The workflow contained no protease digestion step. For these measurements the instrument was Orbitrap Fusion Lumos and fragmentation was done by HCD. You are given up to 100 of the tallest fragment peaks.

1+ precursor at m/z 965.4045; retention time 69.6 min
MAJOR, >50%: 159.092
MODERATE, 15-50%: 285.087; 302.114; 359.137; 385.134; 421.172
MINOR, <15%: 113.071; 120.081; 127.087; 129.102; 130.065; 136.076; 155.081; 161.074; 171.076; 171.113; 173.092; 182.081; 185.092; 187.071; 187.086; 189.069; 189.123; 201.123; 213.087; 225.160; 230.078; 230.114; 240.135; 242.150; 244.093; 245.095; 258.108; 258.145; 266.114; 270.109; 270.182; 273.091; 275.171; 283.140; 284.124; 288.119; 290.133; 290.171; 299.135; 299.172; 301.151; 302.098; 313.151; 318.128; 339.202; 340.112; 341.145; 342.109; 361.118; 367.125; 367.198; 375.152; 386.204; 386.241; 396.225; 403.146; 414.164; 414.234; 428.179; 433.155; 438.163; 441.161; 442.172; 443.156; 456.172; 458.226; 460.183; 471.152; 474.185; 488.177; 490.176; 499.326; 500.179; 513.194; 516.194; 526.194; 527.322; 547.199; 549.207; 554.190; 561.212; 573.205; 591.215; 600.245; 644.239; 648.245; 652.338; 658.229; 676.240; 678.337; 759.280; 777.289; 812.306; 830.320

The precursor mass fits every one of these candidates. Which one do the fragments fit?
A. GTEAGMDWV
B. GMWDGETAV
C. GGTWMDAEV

B - GMWDGETAV.

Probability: 99%
Peak assignments: 189.12 y(2); 290.17 y(3); 189.07 b(2); 375.15 b(3); 490.18 b(4); 547.20 b(5); 676.24 b(6); 777.29 b(7); 171.11 y(2)-H2O; 458.23 y(5)-H2O; 658.23 b(6)-H2O; 759.28 b(7)-H2O; 830.32 b(8)-H2O; 161.07 a(2); 648.25 a(6); 270.11 int. GET-H2O; 288.12 int. GET; 302.10 int. DGE; 359.14 int. WDG; 403.15 int. DGET; 433.16 int. MWD; 488.18 int. WDGE; 159.09 immonium W